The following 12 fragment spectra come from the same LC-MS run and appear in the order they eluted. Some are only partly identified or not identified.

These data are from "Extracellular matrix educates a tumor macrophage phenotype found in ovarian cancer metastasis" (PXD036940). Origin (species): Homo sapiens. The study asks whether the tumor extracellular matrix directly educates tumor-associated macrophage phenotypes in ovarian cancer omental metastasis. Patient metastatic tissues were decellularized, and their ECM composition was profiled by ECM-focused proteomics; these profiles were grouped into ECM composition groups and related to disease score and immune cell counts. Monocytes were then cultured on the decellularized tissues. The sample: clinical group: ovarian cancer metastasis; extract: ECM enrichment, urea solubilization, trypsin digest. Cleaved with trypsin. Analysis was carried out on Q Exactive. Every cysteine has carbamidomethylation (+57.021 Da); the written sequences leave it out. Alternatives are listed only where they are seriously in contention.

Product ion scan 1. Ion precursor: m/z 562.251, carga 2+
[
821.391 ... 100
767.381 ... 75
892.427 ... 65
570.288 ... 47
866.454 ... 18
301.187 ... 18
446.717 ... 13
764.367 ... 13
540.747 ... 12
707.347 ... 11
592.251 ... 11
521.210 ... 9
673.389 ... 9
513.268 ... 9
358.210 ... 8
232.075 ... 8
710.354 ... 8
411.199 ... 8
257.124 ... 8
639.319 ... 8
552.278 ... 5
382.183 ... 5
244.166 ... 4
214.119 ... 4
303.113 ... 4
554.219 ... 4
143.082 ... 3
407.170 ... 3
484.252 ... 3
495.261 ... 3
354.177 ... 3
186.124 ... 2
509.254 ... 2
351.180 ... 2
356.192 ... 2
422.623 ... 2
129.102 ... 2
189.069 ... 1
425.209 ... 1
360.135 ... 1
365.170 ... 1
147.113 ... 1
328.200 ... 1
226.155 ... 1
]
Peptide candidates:
  [Carbamyl]-GMAGGHGPDGPK (confidence 0.85)
Molecular formula: C45H70N16O16S
Explained intensity: 62%
Backbone bonds with an ion: 9 of 11
Protein match: Collagen alpha-2(V) chain (COL5A2, P05997)
Taxon: Homo sapiens
Observed mass: 1122.487 Da
Peak annotations:
- 129.102: y1-H2O
- 147.113: y1
- 226.155: y2-H2O
- 232.075: b2
- 244.166: y2
- 301.187: y3
- 303.113: b3
- 354.177: y7^2
- 360.135: b4
- 407.170: internal HGPD
- 411.199: y9^2
- 446.717: y10^2
- 495.261: y5-H2O
- 513.268: y5
- 552.278: y6-H2O
- 554.219: b6
- 570.288: y6
- 707.347: y7
- 764.367: y8
- 821.391: y9
- 892.427: y10

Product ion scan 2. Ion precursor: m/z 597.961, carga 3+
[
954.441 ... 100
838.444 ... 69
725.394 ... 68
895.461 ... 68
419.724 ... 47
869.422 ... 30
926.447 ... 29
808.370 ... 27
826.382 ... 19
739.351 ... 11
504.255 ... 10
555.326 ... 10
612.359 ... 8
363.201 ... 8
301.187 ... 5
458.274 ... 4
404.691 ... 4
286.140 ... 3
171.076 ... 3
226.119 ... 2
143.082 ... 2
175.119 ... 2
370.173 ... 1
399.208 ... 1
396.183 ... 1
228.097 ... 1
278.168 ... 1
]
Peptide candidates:
  RGPNGEAGSAGP[Oxidation]P[Oxidation]GPP[Oxidation]GLR (confidence 0.40)
Observed mass: 1790.861 Da
Peak annotations:
- 143.082: internal GP[Oxidation]-CO
- 171.076: internal GP[Oxidation]
- 175.119: y1
- 278.168: y5^2
- 363.201: y7^2
- 404.691: b9-H2O^2
- 419.724: y8^2
- 458.274: y4
- 555.326: y5
- 725.394: y7
- 739.351: b8
- 808.370: b9-H2O
- 826.382: b9
- 838.444: y8
- 895.461: y9
- 926.447: a11
- 954.441: b11

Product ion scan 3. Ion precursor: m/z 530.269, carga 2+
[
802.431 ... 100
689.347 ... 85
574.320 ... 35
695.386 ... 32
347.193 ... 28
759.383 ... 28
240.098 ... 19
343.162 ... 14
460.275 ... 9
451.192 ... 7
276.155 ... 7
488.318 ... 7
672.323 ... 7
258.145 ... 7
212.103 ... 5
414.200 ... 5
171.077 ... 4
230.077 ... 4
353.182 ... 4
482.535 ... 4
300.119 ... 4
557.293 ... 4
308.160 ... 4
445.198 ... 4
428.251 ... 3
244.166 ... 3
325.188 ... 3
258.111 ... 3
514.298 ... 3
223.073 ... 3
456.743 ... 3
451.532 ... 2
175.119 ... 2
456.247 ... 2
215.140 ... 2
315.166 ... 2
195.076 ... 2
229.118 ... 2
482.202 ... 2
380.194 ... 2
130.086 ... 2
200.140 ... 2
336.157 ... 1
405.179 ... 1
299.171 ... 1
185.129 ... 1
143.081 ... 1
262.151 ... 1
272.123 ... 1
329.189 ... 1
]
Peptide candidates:
  EQLDNIAEK (confidence 0.99)
Molecular formula: C44H74N12O18
Explained intensity: 71%
Backbone bonds with an ion: 6 of 8
Protein match: Collagen alpha-3(VI) chain (COL6A3, P12111)
Taxon: Homo sapiens
Observed mass: 1058.523 Da
Peak annotations:
- 130.086: y1-NH3
- 185.129: internal IA
- 229.118: internal LD
- 230.077: internal DN
- 240.098: b2-H2O
- 258.111: b2
- 258.145: y2-H2O
- 276.155: y2
- 299.171: internal NIA
- 343.162: internal LDN
- 347.193: y3
- 353.182: b3-H2O
- 414.200: internal DNIA
- 456.247: internal LDNI
- 456.743: y8-H2O^2
- 460.275: y4
- 557.293: y5-NH3
- 574.320: y5
- 672.323: y6-NH3
- 689.347: y6
- 802.431: y7

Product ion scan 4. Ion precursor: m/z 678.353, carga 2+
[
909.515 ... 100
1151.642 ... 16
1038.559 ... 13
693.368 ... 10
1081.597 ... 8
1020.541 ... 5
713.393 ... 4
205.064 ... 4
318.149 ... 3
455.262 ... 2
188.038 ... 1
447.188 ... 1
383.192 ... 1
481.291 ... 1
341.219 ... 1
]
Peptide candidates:
  GM[Oxidation]LEPVQRPDVV (confidence 0.90)
Molecular formula: C58H98N16O19S
Explained intensity: 94%
Backbone bonds with an ion: 4 of 11
Protein match: Basement membrane-specific heparan sulfate proteoglycan core protein (HSPG2, P98160)
Taxon: Homo sapiens
Observed mass: 1354.691 Da
Peak annotations:
- 205.064: b2
- 318.149: b3
- 383.192: b4-CH4SO
- 447.188: b4
- 455.262: y8^2
- 481.291: internal PVQR
- 693.368: internal PVQRPD
- 713.393: y6
- 909.515: y8
- 1020.541: y9-H2O
- 1038.559: y9
- 1151.642: y10

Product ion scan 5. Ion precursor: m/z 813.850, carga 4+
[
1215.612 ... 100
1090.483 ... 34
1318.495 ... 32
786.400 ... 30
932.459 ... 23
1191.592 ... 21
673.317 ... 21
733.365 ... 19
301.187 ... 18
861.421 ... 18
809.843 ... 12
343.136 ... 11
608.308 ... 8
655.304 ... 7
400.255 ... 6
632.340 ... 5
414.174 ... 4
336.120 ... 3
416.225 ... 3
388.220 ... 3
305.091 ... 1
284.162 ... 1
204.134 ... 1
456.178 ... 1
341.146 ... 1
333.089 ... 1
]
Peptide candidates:
  KDN[Deamidated]NSIICSGLGDCVCGQCLCHTSDVPGK (confidence 0.45)
  KDNN[Deamidated]SIICSGLGDCVCGQCLCHTSDVPGK (confidence 0.40)
Protein match: Integrin beta-2 (ITGB2, P05107)
Taxon: Homo sapiens
Observed mass: 3251.371 Da
Peak annotations (top candidate):
- 204.134: y2
- 284.162: y3-NH3
- 301.187: y3
- 305.091: internal CSG
- 333.089: internal GDC
- 341.146: b3-H2O
- 400.255: y4
- 456.178: b4-NH3
- 655.304: b6-H2O
- 673.317: b6
- 786.400: b7
- 809.843: y14^2
- 1090.483: b10

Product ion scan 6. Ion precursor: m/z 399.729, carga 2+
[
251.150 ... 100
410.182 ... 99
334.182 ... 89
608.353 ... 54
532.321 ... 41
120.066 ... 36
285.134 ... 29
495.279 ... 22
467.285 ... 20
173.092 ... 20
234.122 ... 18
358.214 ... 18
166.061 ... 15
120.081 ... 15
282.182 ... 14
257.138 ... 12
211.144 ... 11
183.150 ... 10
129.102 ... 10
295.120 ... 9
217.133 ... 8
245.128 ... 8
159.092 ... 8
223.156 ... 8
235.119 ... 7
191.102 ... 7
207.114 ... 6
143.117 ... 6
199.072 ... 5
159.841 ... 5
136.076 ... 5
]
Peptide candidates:
  IHFPLAT (confidence 0.90)
Molecular formula: C39H59N9O9
Explained intensity: 64%
Backbone bonds with an ion: 4 of 6
Observed mass: 797.443 Da
Peak annotations:
- 120.066: y1
- 120.081: F immonium
- 173.092: y2-H2O
- 183.150: internal PL-CO
- 191.102: y2
- 211.144: internal PL
- 217.133: internal FP-CO
- 223.156: a2
- 245.128: internal FP
- 251.150: b2
- 257.138: internal HF-CO
- 282.182: internal PLA
- 285.134: internal HF
- 334.182: y6-H2O^2
- 358.214: internal FPL
- 495.279: b4
- 608.353: b5

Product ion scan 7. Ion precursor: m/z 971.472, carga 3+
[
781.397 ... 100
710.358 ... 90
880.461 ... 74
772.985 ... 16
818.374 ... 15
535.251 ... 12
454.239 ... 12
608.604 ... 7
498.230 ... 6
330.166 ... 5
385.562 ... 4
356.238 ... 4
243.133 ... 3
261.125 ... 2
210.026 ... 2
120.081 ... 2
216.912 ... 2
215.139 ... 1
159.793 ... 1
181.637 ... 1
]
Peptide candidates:
  IESSSSQVAEGQTLDLNCLVAGQAHAQV (confidence 0.90)
Molecular formula: C120H198N36O46S
Explained intensity: 84%
Backbone bonds with an ion: 7 of 27
Protein match: Basement membrane-specific heparan sulfate proteoglycan core protein (HSPG2, P98160)
Taxon: Homo sapiens
Observed mass: 2911.394 Da
Peak annotations:
- 215.139: a2
- 243.133: b2
- 330.166: b3
- 454.239: y4
- 710.358: y7
- 781.397: y8
- 818.374: b8
- 880.461: y9

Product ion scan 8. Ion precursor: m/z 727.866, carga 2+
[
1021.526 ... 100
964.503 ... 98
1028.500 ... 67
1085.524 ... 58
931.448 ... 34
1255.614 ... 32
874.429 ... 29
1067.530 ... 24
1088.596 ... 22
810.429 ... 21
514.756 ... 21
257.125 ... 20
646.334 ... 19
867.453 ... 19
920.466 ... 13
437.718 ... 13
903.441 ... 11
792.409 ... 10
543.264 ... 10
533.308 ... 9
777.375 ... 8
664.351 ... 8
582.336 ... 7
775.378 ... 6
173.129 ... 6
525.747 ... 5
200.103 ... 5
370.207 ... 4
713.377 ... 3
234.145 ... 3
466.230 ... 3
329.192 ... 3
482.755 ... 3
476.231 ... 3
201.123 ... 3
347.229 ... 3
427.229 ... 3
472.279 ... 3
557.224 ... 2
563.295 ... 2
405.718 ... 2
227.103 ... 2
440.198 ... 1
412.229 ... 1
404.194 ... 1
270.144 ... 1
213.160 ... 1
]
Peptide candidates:
  [Carbamyl]-GVGLGPGPMGLM[Oxidation]GPR (confidence 0.80)
Observed mass: 1453.717 Da
Peak annotations:
- 200.103: b2
- 257.125: b3
- 329.192: y3
- 370.207: b4
- 405.718: y8-CH4SO^2
- 412.229: y4-CH4SO
- 427.229: b5
- 437.718: y8^2
- 440.198: internal PGPMG
- 466.230: y9^2
- 476.231: y4
- 482.755: y10-CH4SO^2
- 514.756: y10^2
- 543.264: y11^2
- 563.295: b7-H2O
- 582.336: y6-CH4SO
- 646.334: y6
- 713.377: y7-CH4SO
- 777.375: y7
- 810.429: y8-CH4SO
- 867.453: y9-CH4SO
- 874.429: y8
- 931.448: y9
- 964.503: y10-CH4SO
- 1021.526: y11-CH4SO
- 1028.500: y10
- 1085.524: y11

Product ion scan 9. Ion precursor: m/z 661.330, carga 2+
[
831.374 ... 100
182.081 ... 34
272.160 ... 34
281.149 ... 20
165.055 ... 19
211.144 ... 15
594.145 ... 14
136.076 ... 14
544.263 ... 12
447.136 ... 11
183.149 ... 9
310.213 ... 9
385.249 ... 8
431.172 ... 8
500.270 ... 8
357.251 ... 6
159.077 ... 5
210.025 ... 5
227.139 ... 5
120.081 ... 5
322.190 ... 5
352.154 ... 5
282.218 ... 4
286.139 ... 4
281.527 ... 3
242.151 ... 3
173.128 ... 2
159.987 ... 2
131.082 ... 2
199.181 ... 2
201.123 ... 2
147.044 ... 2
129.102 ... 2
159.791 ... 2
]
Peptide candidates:
  SALLDSDEPLVY (confidence 0.99)
Molecular formula: C59H92N12O22
Explained intensity: 72%
Backbone bonds with an ion: 7 of 11
Protein match: Long-chain-fatty-acid--CoA ligase 1 (ACSL1, P33121)
Taxon: Homo sapiens
Observed mass: 1320.645 Da
Peak annotations:
- 131.082: a2
- 136.076: Y immonium
- 159.077: b2
- 182.081: y1
- 183.149: internal PL-CO
- 211.144: internal PL
- 272.160: b3
- 281.149: y2
- 310.213: internal PLV
- 357.251: a4
- 385.249: b4
- 447.136: internal DSDE
- 500.270: b5
- 831.374: b8

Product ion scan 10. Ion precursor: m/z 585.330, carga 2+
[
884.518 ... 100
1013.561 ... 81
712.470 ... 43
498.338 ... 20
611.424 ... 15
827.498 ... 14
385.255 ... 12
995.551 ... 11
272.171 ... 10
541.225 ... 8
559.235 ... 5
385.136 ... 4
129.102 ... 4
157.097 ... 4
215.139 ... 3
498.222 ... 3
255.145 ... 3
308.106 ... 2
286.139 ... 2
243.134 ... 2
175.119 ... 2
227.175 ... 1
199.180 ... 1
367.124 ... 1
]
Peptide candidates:
  [Carbamyl]-LEGDTLIIPR (confidence 0.90)
Molecular formula: C51H88N14O17
Explained intensity: 93%
Backbone bonds with an ion: 9 of 9
Protein match: Basement membrane-specific heparan sulfate proteoglycan core protein (HSPG2, P98160)
Taxon: Homo sapiens
Observed mass: 1168.645 Da
Peak annotations:
- 129.102: a1
- 157.097: b1
- 175.119: y1
- 199.180: internal LI-CO
- 215.139: internal TL
- 227.175: internal LI
- 255.145: y2-NH3
- 272.171: y2
- 286.139: b2
- 385.255: y3
- 498.338: y4
- 541.225: b5-H2O
- 559.235: b5
- 611.424: y5
- 712.470: y6
- 827.498: y7
- 884.518: y8
- 1013.561: y9

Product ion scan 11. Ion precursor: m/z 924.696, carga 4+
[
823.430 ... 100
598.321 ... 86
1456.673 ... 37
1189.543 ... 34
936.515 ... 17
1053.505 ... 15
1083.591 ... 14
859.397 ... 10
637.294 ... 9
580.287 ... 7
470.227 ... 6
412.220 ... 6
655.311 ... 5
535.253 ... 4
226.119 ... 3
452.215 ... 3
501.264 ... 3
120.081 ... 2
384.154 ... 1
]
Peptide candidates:
  TGDAGPVGPP[Oxidation]GPP[Oxidation]GP[Oxidation]PGPPGPPSAGFDFSFLPQPPQEK (confidence 0.10)
  TGDAGPVGP[Oxidation]P[Oxidation]GPPGPP[Oxidation]GPPGPPSAGFDFSFLPQPPQEK (confidence 0.10)
  TGDAGPVGP[Oxidation]P[Oxidation]GPPGPPGPP[Oxidation]GPPSAGFDFSFLPQPPQEK (confidence 0.05)
Observed mass: 3694.755 Da
Peak annotations (top candidate):
- 120.081: F immonium
- 226.119: internal PQ
- 384.154: b5-H2O
- 412.220: y7^2
- 452.215: internal PPQE
- 501.264: y4
- 535.253: internal PP[Oxidation]GPP[Oxidation]G
- 598.321: y5
- 637.294: b8-H2O
- 655.311: b8
- 823.430: y7
- 936.515: y8
- 1083.591: y9
- 1189.543: b14
- 1456.673: b17

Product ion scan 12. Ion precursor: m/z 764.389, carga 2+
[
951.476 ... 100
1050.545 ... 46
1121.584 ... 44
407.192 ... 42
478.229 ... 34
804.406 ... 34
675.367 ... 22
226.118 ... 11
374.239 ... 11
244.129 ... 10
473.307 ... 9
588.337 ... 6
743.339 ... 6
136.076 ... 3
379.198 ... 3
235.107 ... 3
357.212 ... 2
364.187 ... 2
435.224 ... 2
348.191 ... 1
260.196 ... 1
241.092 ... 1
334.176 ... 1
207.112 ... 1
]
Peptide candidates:
  [Carbamyl]-SIYAVFESDVNLK (confidence 0.90)
Molecular formula: C69H106N16O23
Explained intensity: 97%
Backbone bonds with an ion: 10 of 12
Protein match: Platelet glycoprotein 4 (CD36, P16671)
Taxon: Homo sapiens
Observed mass: 1526.763 Da
Peak annotations:
- 136.076: Y immonium
- 207.112: internal YA-CO
- 226.118: b2-H2O
- 235.107: internal YA
- 244.129: b2
- 260.196: y2
- 334.176: internal YAV
- 348.191: internal IYA
- 357.212: y3-NH3
- 374.239: y3
- 379.198: a3
- 407.192: b3
- 473.307: y4
- 478.229: b4
- 588.337: y5
- 675.367: y6
- 804.406: y7
- 951.476: y8
- 1050.545: y9
- 1121.584: y10